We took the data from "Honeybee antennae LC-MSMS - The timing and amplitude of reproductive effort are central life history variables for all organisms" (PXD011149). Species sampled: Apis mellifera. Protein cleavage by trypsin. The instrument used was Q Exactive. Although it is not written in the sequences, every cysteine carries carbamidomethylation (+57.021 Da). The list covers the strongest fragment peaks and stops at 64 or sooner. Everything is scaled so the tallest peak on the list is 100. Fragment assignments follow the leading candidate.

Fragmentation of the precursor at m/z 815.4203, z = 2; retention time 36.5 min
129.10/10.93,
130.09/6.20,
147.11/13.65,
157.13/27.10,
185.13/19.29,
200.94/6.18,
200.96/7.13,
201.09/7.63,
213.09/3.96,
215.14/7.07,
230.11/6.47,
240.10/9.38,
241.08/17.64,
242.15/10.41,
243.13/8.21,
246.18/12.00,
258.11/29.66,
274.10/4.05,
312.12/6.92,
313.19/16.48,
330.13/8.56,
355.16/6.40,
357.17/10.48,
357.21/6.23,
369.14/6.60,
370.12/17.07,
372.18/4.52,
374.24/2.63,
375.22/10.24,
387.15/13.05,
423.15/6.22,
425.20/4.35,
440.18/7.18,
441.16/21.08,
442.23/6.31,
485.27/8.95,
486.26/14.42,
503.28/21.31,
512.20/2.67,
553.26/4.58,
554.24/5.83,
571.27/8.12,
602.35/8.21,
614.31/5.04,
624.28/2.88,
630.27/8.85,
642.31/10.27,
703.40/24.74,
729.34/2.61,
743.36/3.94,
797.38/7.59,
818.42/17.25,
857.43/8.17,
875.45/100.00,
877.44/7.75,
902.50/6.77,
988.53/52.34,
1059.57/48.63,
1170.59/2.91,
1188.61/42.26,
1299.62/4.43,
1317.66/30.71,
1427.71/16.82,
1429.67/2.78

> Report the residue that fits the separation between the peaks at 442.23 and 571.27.
Taking the difference yields 129.04, in agreement with glutamate (E), residue mass 129.04.

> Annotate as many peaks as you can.
y1 at 147.11, y2 at 246.18, y3 at 375.22, y4 at 503.28, y5 at 602.35, y6 at 703.40, y7 at 818.42, y8 at 875.45, y9 at 988.53, y10 at 1059.57, y11 at 1188.61, y12 at 1317.66, b2 at 185.13, b3 at 313.19, b4 at 442.23, b5 at 571.27, b6 at 642.31, y1-H2O at 129.10, y1-NH3 at 130.09, y3-H2O at 357.21, y4-H2O at 485.27, y4-NH3 at 486.26, y8-H2O at 857.43, y13-H2O at 1427.71, b4-NH3 at 425.20, b5-H2O at 553.26, b5-NH3 at 554.24, a2 at 157.13, a6 at 614.31, int. EA at 201.09, int. QE-CO at 230.11, int. QE-H2O at 240.10, int. LQ at 242.15, int. QE at 258.11, int. GDT at 274.10, int. EEA-H2O at 312.12, int. EEA at 330.13, int. QEE-H2O at 369.14, int. QEE at 387.15

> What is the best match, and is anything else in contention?
ALQEEALGDTVQEVK (0.99)

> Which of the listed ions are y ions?
y1, y2, y3, y4, y5, y6, y7, y8, y9, y10, y11 and y12.

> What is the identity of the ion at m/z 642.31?
m/z 642.31 is assigned as b6, that is, the first 6 residues (ALQEEA), charge 1+.